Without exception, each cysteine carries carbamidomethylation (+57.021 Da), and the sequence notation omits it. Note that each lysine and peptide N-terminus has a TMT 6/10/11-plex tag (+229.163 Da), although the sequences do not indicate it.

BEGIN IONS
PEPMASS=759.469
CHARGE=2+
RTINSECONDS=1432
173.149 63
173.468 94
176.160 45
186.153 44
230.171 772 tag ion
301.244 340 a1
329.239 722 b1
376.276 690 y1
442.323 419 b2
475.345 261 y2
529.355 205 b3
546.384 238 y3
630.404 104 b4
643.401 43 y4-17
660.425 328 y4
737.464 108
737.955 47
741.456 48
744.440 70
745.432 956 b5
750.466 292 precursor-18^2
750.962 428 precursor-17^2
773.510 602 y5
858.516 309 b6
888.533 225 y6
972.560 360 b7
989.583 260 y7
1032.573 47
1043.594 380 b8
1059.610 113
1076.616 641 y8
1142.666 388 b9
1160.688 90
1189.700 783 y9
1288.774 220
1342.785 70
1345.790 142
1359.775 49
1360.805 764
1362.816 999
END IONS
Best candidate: VLSTDINAVK
Match confidence: 99%
Alternatives: none
Modifications: only the fixed ones
Chemical formula: C62[13C]8H122N14[15N]2O20
Monoisotopic mass: 1516.9230 Da
Intensity explained: 76%
Bond coverage: 9 of 9
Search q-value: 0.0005
Protein match: Intraflagellar transport protein 121 (CHLRE_11g475000v5, A8JFR3)
Residues: 453-462
Species: Chlamydomonas reinhardtii

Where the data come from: Source species: Chlamydomonas reinhardtii. Digestion: trypsin. Instrument: Orbitrap Fusion; fragmentation: HCD.